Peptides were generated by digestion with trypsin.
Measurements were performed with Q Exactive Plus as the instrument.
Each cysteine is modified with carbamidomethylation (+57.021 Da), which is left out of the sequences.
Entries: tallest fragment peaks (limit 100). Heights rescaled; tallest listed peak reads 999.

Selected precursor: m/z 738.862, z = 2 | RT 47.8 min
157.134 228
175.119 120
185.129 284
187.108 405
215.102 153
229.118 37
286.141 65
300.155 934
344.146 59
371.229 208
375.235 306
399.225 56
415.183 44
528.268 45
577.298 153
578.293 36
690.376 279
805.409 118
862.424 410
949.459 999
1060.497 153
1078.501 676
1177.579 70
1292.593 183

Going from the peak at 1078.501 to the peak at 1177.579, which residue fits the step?
Gap: 99.078 | Match: valine (V) | Residue mass: 99.068

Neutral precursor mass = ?
It is 1475.709 Da, since (m/z − 1.00728) × 2 gives that value.

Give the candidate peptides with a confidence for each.
LADVESGDLSDSIR
Est. probability: 99%

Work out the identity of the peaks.
175.119 y1
375.235 y3
577.298 y5
690.376 y6
805.409 y7
862.424 y8
949.459 y9
1078.501 y10
1177.579 y11
1292.593 y12
185.129 b2
300.155 b3
399.225 b4
528.268 b5
1060.497 y10-H2O
157.134 a2
371.229 a4
187.108 internal DV-CO
215.102 internal DV
229.118 internal VE
286.141 internal ADV
344.146 internal DVE
415.183 internal ADVE

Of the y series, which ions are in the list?
y1, y3, y5, y6, y7, y8, y9, y10, y11 and y12.